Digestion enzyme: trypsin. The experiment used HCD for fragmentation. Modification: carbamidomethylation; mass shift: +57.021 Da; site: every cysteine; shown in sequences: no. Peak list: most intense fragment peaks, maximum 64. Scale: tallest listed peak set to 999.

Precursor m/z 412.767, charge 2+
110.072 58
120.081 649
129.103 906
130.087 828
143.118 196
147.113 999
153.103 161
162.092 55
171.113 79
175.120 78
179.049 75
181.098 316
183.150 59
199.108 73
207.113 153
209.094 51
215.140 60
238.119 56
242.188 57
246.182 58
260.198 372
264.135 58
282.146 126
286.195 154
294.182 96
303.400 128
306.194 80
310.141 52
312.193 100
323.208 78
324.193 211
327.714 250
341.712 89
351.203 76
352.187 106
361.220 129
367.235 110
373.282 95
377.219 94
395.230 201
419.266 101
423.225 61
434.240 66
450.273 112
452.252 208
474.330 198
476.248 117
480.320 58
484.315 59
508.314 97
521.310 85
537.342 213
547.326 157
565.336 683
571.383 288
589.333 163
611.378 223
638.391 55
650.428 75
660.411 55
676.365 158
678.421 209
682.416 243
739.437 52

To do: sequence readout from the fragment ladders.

Precursor (2+) at m/z 412.767: neutral mass 823.519 Da.

y series | from C-terminus | start H2O + H+ (19.018):
y1 147.113: +128.095 = K
y2 260.198: +113.085 = L/I
y3 373.282: +113.084 = L/I
y4 474.330: +101.048 = T
y5 571.383: +97.053 = P
How far from the last y ion to MH+? 253.14 = maybe P + R; order not shown

b series (read from the N-terminus; start 1.007, a proton):
b2 171.113: +170.106 = maybe A + V, or G + L/I; order not shown
b? 351.203: +180.090 = an unresolved gap
b? 452.252: +101.049 = T
b? 565.336: +113.084 = L/I
b? 678.421: +113.085 = L/I
Step from the final b ion to the whole peptide (MH+ - H2O): 128.10 = K

The complement of y 571.383 lies 83.04 from b 171.113: T(-18.01)

These steps get as far as [gap 170.106]T[-18.0106]PTLLK, leaving the gaps open. L stands for leucine or isoleucine, which have the same mass.

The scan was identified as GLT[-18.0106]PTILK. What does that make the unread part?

GL accounts for the 170.106 gap (calc. 170.106).
The peptide's calculated mass is 823.517 Da.

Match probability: 90%
Peaks accounted for: [(129.103, "y1-18"), (130.087, "y1-17"), (143.118, "a2"), (147.113, "y1"), (153.103, "b2-18"), (171.113, "b2"), (181.098, "int T[-18.0106]P"), (199.108, "int PT"), (215.140, "int TI"), (242.188, "y2-18"), (260.198, "y2"), (264.135, "int T[-18.0106]PT-18"), (282.146, "int T[-18.0106]PT"), (286.195, "y5^2"), (294.182, "int LT[-18.0106]P"), (312.193, "int PTI"), (323.208, "a4"), (327.714, "y6^2"), (351.203, "b4"), (373.282, "y3"), (395.230, "int LT[-18.0106]PT"), (434.240, "b5-18"), (452.252, "b5"), (474.330, "y4"), (537.342, "a6"), (547.326, "b6-18"), (565.336, "b6"), (571.383, "y5"), (650.428, "a7"), (660.411, "b7-18"), (678.421, "b7")]